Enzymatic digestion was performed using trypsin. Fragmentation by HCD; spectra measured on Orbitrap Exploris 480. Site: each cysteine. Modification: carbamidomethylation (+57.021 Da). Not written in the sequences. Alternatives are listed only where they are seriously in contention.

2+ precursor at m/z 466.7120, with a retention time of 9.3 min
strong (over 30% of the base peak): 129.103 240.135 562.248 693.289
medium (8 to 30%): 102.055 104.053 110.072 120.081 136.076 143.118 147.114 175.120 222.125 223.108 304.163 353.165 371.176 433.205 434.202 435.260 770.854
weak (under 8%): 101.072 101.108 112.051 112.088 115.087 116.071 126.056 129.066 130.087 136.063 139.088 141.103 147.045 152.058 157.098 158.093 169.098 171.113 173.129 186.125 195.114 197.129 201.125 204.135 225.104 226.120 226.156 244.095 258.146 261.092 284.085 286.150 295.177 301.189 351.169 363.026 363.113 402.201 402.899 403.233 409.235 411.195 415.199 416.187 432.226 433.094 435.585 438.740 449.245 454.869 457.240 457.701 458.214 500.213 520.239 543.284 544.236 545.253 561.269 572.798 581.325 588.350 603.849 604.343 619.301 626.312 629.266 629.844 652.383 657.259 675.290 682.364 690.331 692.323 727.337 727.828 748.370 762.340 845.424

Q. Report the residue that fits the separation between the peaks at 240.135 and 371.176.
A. That is a gap of 131.041, so it matches methionine (M) (residue mass 131.040).

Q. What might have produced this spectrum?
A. (-17.03)-QKMEEER
Assignment confidence: 0.99

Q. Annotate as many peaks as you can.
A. y1 +R at 175.12, y2 +E at 304.16, y3 +E at 433.21, y4 +E at 562.25, y5 +M at 693.29, y6++ +K at 411.20, b2 +(-17.03)-QK at 240.14, b3 +M at 371.18, b5 +EE at 629.27, y1-NH3 at 158.09, y2-H2O at 286.15, y3-H2O at 415.20, y4-H2O at 544.24, b2-H2O at 222.13, b2-NH3 at 223.11, b3-H2O at 353.17, Imm-Q at 101.07, Imm-K at 101.11, Imm-E at 102.06, Imm-M at 104.05, Imm-R-NH3 at 112.09